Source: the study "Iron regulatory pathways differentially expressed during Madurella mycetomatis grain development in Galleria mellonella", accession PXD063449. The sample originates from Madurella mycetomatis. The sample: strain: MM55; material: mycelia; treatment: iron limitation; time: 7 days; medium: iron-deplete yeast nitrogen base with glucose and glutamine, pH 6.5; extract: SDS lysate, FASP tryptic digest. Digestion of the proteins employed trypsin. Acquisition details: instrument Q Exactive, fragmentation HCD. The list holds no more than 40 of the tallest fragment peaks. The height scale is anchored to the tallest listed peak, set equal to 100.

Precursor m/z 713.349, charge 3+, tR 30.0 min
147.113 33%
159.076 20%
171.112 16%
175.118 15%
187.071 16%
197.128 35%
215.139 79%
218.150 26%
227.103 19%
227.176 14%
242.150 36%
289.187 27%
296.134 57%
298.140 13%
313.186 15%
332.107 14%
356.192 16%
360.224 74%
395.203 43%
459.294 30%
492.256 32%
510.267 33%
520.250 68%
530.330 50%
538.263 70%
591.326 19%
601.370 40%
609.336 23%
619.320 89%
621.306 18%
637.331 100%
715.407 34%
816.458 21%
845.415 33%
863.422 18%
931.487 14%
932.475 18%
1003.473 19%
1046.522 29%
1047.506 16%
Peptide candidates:
- EISAHVPEASADDTNAAVAAAK (confident)
PTMs: none | Chemical formula: C89H144N26O35 | Theoretical neutral mass: 2137.0287 Da | Bond coverage: 14 of 21 | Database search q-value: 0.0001 | Source protein: aldehyde dehydrogenase (NAD(+)) (MMYC01_200883, A0A175WGS3) | Position in protein: 36-57 | Protein's organism: Madurella mycetomatis | Observed mass: 2137.025 Da | Order not shown by the fragments: E1-H5, P7-E8, A9-A11
Assignments:
147.113 33% = y1
159.076 20% = internal SA
171.112 16% = internal AV
175.118 15% = unassigned
187.071 16% = internal AD
197.128 35% = internal VP
215.139 79% = a2
218.150 26% = y2
227.103 19% = internal PE
227.176 14% = unassigned
242.150 36% = internal AAV
289.187 27% = y3
296.134 57% = internal SAH
298.140 13% = internal PEA
313.186 15% = internal AAVA
332.107 14% = internal DDT
356.192 16% = internal NAAV
360.224 74% = y4
395.203 43% = internal SAHV
459.294 30% = y5
492.256 32% = unassigned
510.267 33% = a5
520.250 68% = b5-H2O
530.330 50% = y6
538.263 70% = b5
591.326 19% = unassigned
601.370 40% = y7
609.336 23% = a6
619.320 89% = b6-H2O
621.306 18% = unassigned
637.331 100% = b6
715.407 34% = y8
816.458 21% = y9
845.415 33% = b8-H2O
863.422 18% = b8
931.487 14% = y10
932.475 18% = unassigned
1003.473 19% = unassigned
1046.522 29% = y11
1047.506 16% = unassigned